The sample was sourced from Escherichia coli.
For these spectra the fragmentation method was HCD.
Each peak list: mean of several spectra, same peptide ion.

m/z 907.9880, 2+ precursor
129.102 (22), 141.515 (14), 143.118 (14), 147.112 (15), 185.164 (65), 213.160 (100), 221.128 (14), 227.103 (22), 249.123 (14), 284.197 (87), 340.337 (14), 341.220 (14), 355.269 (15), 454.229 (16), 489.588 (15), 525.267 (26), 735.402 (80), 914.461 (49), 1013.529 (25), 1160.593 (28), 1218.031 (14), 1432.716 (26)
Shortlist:
  LVAVGNTFVY(ox)PIAGYSK (prob. 0.99)
PTMs: oxidation on Y10; Molecular formula: C86H131N19O24; Share of listed intensity explained: 82%
Fragment assignments:
129.102 22 y1-H2O
141.515 14 ?
143.118 14 ?
147.112 15 y1
185.164 65 a2
213.160 100 b2
221.128 14 internal-TF-CO
227.103 22 ?
249.123 14 internal-TF
284.197 87 b3
340.337 14 ?
341.220 14 ?
355.269 15 ?
454.229 16 y4
489.588 15 ?
525.267 26 y5
735.402 80 y7
914.461 49 y8
1013.529 25 y9
1160.593 28 y10
1218.031 14 ?
1432.716 26 y13